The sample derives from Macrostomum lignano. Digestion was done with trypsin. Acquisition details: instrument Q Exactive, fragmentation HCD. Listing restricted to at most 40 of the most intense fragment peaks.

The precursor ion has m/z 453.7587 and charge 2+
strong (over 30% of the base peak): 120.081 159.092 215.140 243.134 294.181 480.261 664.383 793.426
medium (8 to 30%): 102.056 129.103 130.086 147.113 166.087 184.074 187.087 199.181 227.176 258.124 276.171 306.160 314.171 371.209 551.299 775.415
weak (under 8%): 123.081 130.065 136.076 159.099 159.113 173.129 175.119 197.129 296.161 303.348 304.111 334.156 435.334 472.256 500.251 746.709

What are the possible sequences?
IELAWFK
Chance of being right: 99%

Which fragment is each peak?
102.056 = Imm-E | 120.081 = Imm-F | 129.103 = y(1)-H2O | 130.086 = y(1)-NH3 | 147.113 = y(1) | 159.092 = Imm-W | 215.140 = a(2) | 243.134 = b(2) | 258.124 = int AW | 276.171 = y(2)-H2O | 294.181 = y(2) | 296.161 = int ELA-H2O | 306.160 = int WF-CO | 314.171 = int ELA | 334.156 = int WF | 371.209 = int LAW | 480.261 = y(3) | 500.251 = int ELAW | 551.299 = y(4) | 664.383 = y(5) | 775.415 = y(6)-H2O | 793.426 = y(6)